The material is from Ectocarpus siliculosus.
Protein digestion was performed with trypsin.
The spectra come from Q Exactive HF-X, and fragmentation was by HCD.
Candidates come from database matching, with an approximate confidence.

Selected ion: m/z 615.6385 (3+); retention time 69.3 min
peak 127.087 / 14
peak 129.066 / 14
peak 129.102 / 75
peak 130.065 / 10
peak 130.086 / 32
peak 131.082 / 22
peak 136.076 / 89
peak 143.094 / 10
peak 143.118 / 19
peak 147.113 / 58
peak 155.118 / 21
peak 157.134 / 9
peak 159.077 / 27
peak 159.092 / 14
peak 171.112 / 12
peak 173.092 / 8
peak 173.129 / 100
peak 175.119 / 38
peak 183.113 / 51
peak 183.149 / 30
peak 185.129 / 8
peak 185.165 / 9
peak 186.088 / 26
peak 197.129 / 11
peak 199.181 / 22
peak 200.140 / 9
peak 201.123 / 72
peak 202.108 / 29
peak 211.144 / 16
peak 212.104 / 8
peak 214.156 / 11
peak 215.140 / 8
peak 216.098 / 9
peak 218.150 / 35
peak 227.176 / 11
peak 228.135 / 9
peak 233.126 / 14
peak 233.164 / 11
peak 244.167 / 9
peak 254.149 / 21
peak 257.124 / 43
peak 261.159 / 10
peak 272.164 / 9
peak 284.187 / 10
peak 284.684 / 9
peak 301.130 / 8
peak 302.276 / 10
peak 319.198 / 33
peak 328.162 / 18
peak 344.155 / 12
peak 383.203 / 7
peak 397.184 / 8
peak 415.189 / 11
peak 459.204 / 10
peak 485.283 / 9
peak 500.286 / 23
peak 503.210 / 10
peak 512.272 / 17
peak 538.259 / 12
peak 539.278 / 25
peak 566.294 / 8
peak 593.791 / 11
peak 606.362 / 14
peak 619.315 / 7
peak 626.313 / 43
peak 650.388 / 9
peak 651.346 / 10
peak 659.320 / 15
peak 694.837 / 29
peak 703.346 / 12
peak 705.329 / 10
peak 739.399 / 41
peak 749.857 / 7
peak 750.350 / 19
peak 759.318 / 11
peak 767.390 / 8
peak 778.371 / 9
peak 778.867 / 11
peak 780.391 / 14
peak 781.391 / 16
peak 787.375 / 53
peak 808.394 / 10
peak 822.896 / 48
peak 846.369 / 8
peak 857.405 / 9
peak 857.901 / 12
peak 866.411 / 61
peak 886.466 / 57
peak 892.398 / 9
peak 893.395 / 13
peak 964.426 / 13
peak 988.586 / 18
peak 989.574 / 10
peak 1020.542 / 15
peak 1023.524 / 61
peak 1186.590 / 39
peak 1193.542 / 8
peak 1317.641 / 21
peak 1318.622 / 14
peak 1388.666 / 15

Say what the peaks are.
147.113: y1 | 218.150: y2 | 319.198: y3 | 539.278: y5 | 626.313: y6 | 739.399: y7 | 886.466: y8 | 1023.524: y9 | 512.272: y9++ | 1186.590: y10 | 1317.641: y11 | 1388.666: y12 | 694.837: y12++ | 787.375: y14++ | 822.896: y15++ | 866.411: y16++ | 201.123: b2 | 272.164: b3 | 659.320: b7 | 129.102: y1-H2O | 130.086: y1-NH3 | 200.140: y2-H2O | 749.857: y13-H2O++ | 750.350: y13-NH3++ | 778.371: y14-H2O++ | 778.867: y14-NH3++ | 857.405: y16-H2O++ | 857.901: y16-NH3++ | 183.113: b2-H2O | 254.149: b3-H2O | 173.129: a2 | 244.167: a3 | 129.066: int(AG) | 131.082: int(SA-CO) | 159.077: int(SA) | 173.092: int(TA) | 186.088: int(GQ) | 216.098: int(SAG) | 233.164: int(FL-CO) | 257.124: int(AGQ) | 261.159: int(FL) | 301.130: int(YH) | 328.162: int(AGQA) | 344.155: int(SAGQ) | 503.210: int(AMYH) | 136.076: imm. Y

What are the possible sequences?
LSAGQAMYHFLSGYTAK (secure)
Probable second peptide in the scan: RFNFPDDAVELYAER [z=3] - 175.119: y1 | 538.259: y4 | 651.346: y5 | 780.391: y6 | 892.398: b7